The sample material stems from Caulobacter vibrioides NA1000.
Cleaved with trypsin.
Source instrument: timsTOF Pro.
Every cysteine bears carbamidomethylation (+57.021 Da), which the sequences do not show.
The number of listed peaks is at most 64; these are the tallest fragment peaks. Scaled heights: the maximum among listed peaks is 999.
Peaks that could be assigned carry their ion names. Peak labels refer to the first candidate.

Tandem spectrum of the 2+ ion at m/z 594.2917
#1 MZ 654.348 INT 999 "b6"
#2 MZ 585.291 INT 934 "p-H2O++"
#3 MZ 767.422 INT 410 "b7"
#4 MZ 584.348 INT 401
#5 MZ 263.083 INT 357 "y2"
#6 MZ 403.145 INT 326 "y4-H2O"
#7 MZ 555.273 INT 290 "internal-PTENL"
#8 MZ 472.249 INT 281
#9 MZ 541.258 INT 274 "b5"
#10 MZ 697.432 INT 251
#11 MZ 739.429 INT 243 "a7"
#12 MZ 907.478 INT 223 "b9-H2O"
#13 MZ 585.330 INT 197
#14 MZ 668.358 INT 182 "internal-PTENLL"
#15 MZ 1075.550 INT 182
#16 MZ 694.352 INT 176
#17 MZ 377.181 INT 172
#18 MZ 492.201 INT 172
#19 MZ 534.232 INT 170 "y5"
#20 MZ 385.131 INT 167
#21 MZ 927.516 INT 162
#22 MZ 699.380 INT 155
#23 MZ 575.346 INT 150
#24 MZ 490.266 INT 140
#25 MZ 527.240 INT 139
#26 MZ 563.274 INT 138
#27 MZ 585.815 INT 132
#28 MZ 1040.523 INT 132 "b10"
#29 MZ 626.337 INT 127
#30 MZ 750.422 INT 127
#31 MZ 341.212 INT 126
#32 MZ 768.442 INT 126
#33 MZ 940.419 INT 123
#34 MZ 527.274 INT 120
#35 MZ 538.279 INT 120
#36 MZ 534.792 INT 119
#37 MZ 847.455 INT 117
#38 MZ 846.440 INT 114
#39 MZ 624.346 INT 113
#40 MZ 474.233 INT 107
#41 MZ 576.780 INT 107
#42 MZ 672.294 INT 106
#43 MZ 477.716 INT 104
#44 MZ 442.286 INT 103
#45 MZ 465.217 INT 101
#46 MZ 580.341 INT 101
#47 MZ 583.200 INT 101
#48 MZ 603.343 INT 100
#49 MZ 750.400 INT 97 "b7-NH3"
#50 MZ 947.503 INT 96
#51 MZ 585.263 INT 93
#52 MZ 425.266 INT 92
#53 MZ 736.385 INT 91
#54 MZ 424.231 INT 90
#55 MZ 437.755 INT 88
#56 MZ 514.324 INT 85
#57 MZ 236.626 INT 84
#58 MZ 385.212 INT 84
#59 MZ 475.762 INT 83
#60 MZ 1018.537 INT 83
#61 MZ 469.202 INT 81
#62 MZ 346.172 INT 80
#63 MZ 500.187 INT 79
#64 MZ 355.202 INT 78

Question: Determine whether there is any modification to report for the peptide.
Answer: No, nothing to report.

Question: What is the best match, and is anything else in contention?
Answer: VPTENLLGTDE, very high, 98%

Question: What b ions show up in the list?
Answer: b5, b6, b7 and b10.

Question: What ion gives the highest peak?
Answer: That's b6 at m/z 654.348, in other words the first 6 residues (VPTENL), charge 1+.